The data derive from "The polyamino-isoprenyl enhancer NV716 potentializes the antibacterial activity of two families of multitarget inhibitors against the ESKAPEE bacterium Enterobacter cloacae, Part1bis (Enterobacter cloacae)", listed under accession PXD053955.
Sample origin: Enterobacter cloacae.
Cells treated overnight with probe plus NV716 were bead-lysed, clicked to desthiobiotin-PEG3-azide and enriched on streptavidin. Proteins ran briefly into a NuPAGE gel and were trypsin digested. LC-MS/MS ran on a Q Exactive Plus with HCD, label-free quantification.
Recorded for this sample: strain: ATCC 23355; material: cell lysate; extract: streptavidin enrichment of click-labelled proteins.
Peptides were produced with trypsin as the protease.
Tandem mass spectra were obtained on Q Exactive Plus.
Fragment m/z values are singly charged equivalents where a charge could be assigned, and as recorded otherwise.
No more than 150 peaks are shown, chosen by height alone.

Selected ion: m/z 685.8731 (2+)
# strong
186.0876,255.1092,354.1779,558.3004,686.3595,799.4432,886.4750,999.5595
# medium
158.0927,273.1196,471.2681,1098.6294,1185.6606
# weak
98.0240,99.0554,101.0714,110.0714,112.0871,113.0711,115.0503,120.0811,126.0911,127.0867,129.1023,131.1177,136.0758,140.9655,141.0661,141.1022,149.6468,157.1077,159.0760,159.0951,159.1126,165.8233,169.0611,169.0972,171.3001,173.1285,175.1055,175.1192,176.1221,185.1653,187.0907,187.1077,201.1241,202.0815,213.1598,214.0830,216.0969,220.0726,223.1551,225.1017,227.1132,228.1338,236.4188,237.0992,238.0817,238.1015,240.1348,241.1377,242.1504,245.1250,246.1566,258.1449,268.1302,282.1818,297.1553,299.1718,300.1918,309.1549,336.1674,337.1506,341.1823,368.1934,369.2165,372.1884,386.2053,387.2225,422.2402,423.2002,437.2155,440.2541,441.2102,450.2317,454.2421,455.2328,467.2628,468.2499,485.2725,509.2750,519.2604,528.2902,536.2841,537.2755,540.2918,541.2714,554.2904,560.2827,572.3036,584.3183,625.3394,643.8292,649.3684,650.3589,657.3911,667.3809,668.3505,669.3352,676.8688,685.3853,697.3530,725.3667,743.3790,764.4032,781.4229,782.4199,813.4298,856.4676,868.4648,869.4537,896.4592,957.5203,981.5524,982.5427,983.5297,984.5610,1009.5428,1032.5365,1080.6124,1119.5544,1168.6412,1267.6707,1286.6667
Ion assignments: 175.1192 [y1 +R], 471.2681 [y4 +PAQ], 558.3004 [y5 +S], 799.4432 [y7 +LQ], 886.4750 [y8 +S], 999.5595 [y9 +L], 1098.6294 [y10 +V], 1185.6606 [y11 +S], 186.0876 [b2 +NA], 273.1196 [b3 +S], 372.1884 [b4 +V], 485.2725 [b5 +L], 572.3036 [b6 +S], 157.1077 [y1-H2O], 454.2421 [y4-NH3], 540.2918 [y5-H2O], 541.2714 [y5-NH3], 669.3352 [y6-NH3], 782.4199 [y7-NH3], 868.4648 [y8-H2O], 869.4537 [y8-NH3], 981.5524 [y9-H2O], 1080.6124 [y10-H2O], 1168.6412 [y11-NH3], 169.0611 [b2-NH3], 255.1092 [b3-H2O], 354.1779 [b4-H2O], 467.2628 [b5-H2O], 468.2499 [b5-NH3], 554.2904 [b6-H2O], 667.3809 [b7-H2O], 158.0927 [a2], 245.1250 [a3], 676.8688 [precursor-H2O²⁺], 141.0661 [int. AS-H2O], 141.1022 [int. PA-CO], 159.0760 [int. AS], 159.1126 [int. SV-CO], 169.0972 [int. PA], 173.1285 [int. LS-CO], 185.1653 [int. VL-CO], 187.1077 [int. SV], 201.1241 [int. LS], 213.1598 [int. VL], 216.0969 [int. QS], 240.1348 [int. ASV-H2O], 242.1504 [int. LQ], 258.1449 [int. ASV], 282.1818 [int. SVL-H2O], 297.1553 [int. PAQ], 300.1918 [int. SVL], 387.2225 [int. SVLS], 101.0714 [immonium Q], 112.0871 [immonium R-NH3], 159.0951 [a2+i], 176.1221 [y1+i], 187.0907 [b2+i], 241.1377 [int. ASV-H2O+i]
Peptide call: NASVLSLQSPAQR, very high
Modified residues: none; Elemental formula: C57H99N19O20; Monoisotopic mass: 1369.7314 Da; Explained intensity: 82%; Measured neutral mass: 1369.732 Da